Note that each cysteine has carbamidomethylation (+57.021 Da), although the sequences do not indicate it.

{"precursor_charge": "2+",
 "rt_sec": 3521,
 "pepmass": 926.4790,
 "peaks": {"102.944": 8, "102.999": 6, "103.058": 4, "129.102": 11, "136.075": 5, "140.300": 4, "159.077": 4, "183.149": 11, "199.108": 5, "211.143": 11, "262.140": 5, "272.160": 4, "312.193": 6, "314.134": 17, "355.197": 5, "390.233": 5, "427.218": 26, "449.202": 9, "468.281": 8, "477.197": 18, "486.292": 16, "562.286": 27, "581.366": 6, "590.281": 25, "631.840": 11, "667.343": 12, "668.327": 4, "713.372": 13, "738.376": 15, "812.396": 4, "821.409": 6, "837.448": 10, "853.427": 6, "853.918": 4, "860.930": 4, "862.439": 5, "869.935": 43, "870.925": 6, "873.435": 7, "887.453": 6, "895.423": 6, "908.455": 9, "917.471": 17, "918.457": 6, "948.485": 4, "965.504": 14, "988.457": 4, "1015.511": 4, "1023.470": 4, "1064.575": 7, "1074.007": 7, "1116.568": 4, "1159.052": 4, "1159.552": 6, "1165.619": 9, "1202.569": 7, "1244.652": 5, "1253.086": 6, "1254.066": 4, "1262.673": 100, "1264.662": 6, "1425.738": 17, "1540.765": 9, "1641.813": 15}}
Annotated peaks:
m/z 1262.67: y12
m/z 869.94: y16++
m/z 562.29: a5
m/z 427.22: b4
m/z 590.28: b5
m/z 477.20: internal PTDY
m/z 314.13: internal PTD
m/z 1425.74: y13
m/z 917.47: parent-H2O++
m/z 738.38: y7
m/z 1641.81: y15
m/z 965.50: y9
m/z 713.37: y13++
m/z 667.34: y6
m/z 183.15: a2
m/z 129.10: y1-H2O
m/z 211.14: b2
m/z 631.84: y12++
m/z 837.45: y8
m/z 1540.77: y14
m/z 1165.62: y11
m/z 1064.58: y10
m/z 853.43: b16++
m/z 821.41: y15++
m/z 887.45: b8
m/z 312.19: b3
m/z 390.23: y3
m/z 136.08: immonium Y
m/z 1244.65: y12-H2O
m/z 199.11: internal PT
m/z 262.14: y2
m/z 860.93: y16-H2O++
m/z 948.49: y9-NH3
m/z 812.40: y15-H2O++
m/z 1015.51: b9
Call: LPTDYPTVQVAGGYKDK
Match confidence: 99%
PTMs: none | Bonds covered: 14 of 16 | Protein: Putative carbohydrate metabolism domain-containing protein (DWX27_18910, A0A3E4KZG6) | Position in protein: 175-191 | Species: Bacteroides intestinalis | Order taken from the database: G12-Y14

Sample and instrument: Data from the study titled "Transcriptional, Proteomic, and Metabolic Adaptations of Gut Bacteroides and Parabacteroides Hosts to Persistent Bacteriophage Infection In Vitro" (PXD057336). The digesting enzyme was trypsin. The fragmentation method was HCD, and the measurements were made on Orbitrap Exploris 480.